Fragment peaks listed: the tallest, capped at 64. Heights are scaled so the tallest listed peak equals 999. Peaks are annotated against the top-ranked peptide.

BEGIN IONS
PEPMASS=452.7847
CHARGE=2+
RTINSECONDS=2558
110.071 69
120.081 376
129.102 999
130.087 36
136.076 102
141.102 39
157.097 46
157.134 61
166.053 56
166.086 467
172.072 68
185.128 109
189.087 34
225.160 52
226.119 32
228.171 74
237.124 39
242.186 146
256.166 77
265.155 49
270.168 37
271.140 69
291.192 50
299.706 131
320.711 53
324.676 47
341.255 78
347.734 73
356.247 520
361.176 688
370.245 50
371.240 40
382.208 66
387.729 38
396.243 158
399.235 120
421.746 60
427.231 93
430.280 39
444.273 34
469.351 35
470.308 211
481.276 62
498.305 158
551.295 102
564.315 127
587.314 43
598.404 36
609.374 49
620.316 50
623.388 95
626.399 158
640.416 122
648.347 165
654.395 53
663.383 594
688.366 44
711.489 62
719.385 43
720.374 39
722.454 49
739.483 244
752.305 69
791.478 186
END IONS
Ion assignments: 120.081 = Imm-F, 166.086 = y(1), 225.160 = b(2)-NH3, 242.186 = b(2), 265.155 = y(2), 271.140 = internal GNV, 320.711 = b(6)++, 341.255 = b(3), 370.245 = b(7)++, 387.729 = y(7)-NH3++, 396.243 = y(7)++, 399.235 = internal VKGN, 444.273 = prec-NH3++, 469.351 = b(4), 564.315 = y(5), 623.388 = b(6)-NH3, 640.416 = b(6), 663.383 = y(6), 711.489 = a(7), 722.454 = b(7)-NH3, 739.483 = b(7), 791.478 = y(7)
Proposed sequence: LKVKGNVF, 0.99
PTMs: none; Chemical formula: C43H73N11O10; Bonds covered: 6 of 7; From protein: Large ribosomal subunit protein eL19 (RPL19, P84098); Protein positions: 125-132; Protein's organism: Homo sapiens

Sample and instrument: Organism(s): Homo sapiens. Sample details: extract: HLA-I bound peptides (immunoprecipitation). No digest: the peptides were measured without adding a protease. The mass spectrometer used was Orbitrap Fusion Lumos, with HCD as the fragmentation method.